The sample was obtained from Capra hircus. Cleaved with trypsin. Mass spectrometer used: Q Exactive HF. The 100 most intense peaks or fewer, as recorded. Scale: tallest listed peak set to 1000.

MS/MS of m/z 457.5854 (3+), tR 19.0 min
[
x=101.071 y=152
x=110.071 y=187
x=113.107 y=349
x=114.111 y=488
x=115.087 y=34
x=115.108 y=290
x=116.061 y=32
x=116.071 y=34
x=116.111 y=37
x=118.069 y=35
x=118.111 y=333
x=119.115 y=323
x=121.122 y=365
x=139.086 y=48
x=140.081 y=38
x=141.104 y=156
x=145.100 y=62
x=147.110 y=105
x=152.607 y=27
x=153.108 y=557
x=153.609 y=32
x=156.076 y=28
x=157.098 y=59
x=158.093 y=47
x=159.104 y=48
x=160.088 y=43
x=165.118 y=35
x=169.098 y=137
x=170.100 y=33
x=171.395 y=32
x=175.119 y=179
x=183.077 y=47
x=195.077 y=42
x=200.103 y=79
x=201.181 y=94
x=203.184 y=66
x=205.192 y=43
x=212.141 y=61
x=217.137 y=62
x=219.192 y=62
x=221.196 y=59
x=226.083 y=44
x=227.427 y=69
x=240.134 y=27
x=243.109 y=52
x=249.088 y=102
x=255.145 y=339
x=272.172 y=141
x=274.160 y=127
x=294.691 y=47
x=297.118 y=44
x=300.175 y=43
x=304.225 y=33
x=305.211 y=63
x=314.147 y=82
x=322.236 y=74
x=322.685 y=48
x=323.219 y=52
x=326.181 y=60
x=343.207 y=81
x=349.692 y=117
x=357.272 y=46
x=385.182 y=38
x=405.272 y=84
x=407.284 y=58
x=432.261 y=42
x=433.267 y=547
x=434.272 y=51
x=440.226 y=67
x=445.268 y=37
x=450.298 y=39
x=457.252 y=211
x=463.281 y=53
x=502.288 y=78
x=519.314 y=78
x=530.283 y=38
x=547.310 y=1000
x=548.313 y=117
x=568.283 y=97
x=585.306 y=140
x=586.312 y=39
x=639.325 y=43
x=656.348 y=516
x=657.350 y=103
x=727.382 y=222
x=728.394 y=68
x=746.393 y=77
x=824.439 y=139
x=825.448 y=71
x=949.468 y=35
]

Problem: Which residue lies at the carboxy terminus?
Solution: Arginine, symbol R.

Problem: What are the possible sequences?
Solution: (+304.21)-QNPAAQNAPR (secure)

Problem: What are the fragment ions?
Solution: 101.071: imm Q, 113.107: tag reporter, 114.111: tag reporter, 115.108: tag reporter, 116.111: tag reporter, 118.111: tag reporter, 119.115: tag reporter, 121.122: tag reporter, 141.104: int. PA-CO, 158.093: y1-NH3, 169.098: int. PA, 170.100: int. PA 13C, 175.119: y1, 200.103: int. AQ, 240.134: int. PAA, 243.109: int. QN, 255.145: y2-NH3, 272.172: y2, 305.211: cleaved tag, 314.147: int. AQN, 326.181: y3-NH3, 343.207: y3, 385.182: int. AAQN, 405.272: a1, 433.267: b1, 434.272: b1 13C, 440.226: y4-NH3, 519.314: a2, 530.283: b2-NH3, 547.310: b2, 548.313: b2 13C, 568.283: y5-NH3, 585.306: y5, 586.312: y5 13C, 639.325: y6-NH3, 656.348: y6, 657.350: y6 13C, 727.382: y7, 824.439: y8, 825.448: y8 13C